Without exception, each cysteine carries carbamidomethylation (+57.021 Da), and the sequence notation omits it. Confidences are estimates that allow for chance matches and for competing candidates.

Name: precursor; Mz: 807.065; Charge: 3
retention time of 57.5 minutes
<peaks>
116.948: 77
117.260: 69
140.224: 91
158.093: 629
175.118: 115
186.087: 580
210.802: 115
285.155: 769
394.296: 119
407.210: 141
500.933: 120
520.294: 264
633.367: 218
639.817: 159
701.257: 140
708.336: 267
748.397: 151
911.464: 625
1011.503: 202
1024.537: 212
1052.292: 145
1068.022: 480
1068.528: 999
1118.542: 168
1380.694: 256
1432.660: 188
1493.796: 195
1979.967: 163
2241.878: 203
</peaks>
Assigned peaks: 175.118 (y1), 407.210 (y3), 520.294 (y4), 633.367 (y5), 748.397 (y6), 911.464 (y7), 1024.537 (y8), 1380.694 (y11), 1493.796 (y12), 1068.022 (y18++), 186.087 (b2), 285.155 (b3), 158.093 (a2), 1068.528 (y18++ isotope)
Best match: NAVNDAGFHLNNQLYDIITMR (confidence 99%)
Elemental formula: C105H163N31O33S
Monoisotopic mass: 2418.1750 Da
Explained intensity: 72%
Bond coverage: 11 of 20
Source protein: Calpain-3 (CAPN3, P20807)
Protein positions: 749-769
Organism: Homo sapiens

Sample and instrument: The sample under study is from Homo sapiens. The digest was prepared with trypsin. Fragmentation was carried out by HCD.